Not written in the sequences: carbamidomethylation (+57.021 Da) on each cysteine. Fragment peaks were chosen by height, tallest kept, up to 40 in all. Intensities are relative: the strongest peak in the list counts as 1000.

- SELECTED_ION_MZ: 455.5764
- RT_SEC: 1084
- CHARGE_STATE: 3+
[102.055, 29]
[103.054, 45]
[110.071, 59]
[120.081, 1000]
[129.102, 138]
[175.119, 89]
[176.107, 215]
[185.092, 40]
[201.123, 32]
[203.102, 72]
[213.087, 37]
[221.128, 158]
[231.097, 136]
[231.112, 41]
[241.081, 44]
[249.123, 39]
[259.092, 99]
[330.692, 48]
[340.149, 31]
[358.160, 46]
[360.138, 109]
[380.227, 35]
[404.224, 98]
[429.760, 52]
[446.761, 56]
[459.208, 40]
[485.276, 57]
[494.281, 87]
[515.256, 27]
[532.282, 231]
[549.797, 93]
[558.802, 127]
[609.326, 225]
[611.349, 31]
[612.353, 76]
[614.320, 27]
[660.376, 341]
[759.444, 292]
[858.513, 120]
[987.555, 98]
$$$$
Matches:
1. FTEEVVKQTQR, 99%
Precursor mass error: -1.6 ppm | Intensity explained: 84% | Bonds covered: 9 of 10 | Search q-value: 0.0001 | Taxon: Homo sapiens | Precursor neutral mass: 1363.707 Da | Residues the ladder does not order: T9-Q10
Peaks accounted for:
mz,ion
175.12,y1
404.22,y3
532.28,y4
660.38,y5
330.69,y5^2
759.44,y6
380.23,y6^2
858.51,y7
429.76,y7^2
987.56,y8
494.28,y8^2
558.80,y9^2
609.33,y10^2
249.12,b2
515.26,y4-NH3
485.28,y8-H2O^2
549.80,y9-H2O^2
231.11,b2-H2O
221.13,a2
203.10,internal-TE-CO
213.09,internal-TE-H2O
231.10,internal-TE
241.08,internal-EE-H2O
259.09,internal-EE
340.15,internal-EEV-H2O
358.16,internal-EEV
360.14,internal-TEE
459.21,internal-TEEV
102.06,imm. E
120.08,imm. F

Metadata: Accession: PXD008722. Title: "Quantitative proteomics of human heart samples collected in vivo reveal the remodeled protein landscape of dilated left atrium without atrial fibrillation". Taxonomy: Homo sapiens. Recorded for this sample: material: right atrium biopsy; clinical group: mitral valve regurgitation; fraction: 12. The proteins underwent trypsin digestion. Instrument and fragmentation method: Q Exactive, HCD.